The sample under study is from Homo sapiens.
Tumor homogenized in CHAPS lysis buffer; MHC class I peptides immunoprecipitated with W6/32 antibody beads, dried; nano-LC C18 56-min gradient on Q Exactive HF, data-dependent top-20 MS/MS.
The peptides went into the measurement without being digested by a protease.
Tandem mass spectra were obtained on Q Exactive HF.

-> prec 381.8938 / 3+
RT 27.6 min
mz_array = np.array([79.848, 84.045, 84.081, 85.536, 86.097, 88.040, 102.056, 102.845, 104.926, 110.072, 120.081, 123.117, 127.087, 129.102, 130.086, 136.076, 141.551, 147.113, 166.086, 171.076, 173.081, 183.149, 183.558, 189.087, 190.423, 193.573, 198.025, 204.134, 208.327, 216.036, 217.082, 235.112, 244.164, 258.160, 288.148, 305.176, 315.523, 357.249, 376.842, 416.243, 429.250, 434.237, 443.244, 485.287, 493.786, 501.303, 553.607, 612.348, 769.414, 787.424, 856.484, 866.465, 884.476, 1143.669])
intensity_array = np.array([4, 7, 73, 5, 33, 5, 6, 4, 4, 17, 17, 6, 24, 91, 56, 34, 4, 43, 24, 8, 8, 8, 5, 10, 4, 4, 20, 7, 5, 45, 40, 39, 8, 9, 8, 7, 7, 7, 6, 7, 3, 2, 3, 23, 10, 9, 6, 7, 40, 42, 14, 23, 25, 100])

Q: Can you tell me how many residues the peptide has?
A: Number of residues: 10.

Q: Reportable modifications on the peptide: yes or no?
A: No reportable modification.

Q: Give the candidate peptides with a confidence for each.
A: {"RMKVQGSPLK": "99%"}

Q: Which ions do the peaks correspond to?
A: {"147.113": "y(1) +K", "357.249": "y(3) +PL", "501.303": "y(5) +GS", "288.148": "b(2) +RM", "416.243": "b(3) +K", "258.160": "b(4)++ +V", "787.424": "b(7) +QGS", "884.476": "b(8) +P", "129.102": "y(1)-H2O", "130.086": "y(1)-NH3", "769.414": "b(7)-H2O", "866.465": "b(8)-H2O", "856.484": "a(8)", "1143.669": "prec", "84.045": "Q-NH3 immonium", "84.081": "K-NH3 immonium", "86.097": "L/I immonium"}

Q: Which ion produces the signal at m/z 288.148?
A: Peak at m/z 288.148, assigned b(2): the first 2 residues (RM), charge 1+.